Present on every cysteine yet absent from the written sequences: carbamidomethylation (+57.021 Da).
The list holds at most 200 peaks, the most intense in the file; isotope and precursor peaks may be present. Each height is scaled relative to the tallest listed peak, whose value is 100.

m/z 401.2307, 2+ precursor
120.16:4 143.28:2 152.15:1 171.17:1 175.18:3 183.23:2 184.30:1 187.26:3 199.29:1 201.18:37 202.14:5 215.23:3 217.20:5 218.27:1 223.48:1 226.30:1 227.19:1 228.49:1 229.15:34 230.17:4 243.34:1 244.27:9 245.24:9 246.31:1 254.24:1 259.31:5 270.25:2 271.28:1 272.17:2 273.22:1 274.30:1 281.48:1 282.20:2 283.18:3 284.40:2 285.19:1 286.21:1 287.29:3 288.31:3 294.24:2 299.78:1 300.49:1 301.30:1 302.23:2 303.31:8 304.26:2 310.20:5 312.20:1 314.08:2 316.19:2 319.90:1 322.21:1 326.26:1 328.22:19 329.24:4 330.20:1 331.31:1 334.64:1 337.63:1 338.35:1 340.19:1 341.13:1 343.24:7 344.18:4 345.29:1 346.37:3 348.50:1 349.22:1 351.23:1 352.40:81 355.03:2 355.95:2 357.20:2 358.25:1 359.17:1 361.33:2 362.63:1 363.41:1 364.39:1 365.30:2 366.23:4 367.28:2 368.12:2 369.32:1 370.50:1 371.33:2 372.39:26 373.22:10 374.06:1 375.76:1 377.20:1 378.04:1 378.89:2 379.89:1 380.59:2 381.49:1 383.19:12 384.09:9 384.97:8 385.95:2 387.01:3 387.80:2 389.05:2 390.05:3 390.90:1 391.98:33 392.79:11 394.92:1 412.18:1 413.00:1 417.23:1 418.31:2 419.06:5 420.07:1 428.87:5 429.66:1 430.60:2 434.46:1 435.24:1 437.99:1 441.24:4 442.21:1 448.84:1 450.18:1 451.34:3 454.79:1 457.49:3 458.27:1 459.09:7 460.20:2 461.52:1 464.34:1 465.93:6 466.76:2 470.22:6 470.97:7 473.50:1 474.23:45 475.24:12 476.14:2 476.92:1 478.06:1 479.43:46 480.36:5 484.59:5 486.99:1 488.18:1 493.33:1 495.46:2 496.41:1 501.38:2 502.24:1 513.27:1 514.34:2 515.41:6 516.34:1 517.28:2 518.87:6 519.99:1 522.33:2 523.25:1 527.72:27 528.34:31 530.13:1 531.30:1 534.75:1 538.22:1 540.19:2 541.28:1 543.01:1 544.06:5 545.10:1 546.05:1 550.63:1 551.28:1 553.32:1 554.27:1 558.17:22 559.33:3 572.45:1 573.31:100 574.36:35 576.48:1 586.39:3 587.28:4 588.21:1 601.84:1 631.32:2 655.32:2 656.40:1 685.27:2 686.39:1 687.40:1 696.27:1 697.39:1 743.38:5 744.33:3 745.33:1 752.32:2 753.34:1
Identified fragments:
- y2 +PK, 244.27
- y3 +V, 343.24
- y4 +M, 474.23
- y5 +V, 573.31
- b2 +DL, 229.15
- b3 +V, 328.22
- b5 +MV, 558.17
- b3-H2O, 310.20
- b4-H2O, 441.24
- b5-H2O, 540.19
- a2, 201.18
- parent-H2O++, 391.98
- b4-H2O M+1, 442.21
- y4 M+1, 475.24
- b5 M+1, 559.33
- y5 M+1, 574.36
Plausible peptides: {"DLVMVPK": "high"}
Modifications: none; Molecular formula: C36H64N8O10S; Bonds covered: 4 of 6; Protein: Serine/threonine-protein phosphatase (CHLRE_01g050850v5, A0A2K3E839); Location: 825-831; Taxon: Chlamydomonas reinhardtii; Observed mass: 800.447 Da

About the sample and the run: Organism: Chlamydomonas reinhardtii. Sample conditions: run type: fraction series; material: whole cells; fraction: 50. Enzyme: trypsin. Spectra were acquired by CID fragmentation. Low-resolution MS/MS; allow 0.5 m/z on fragment masses.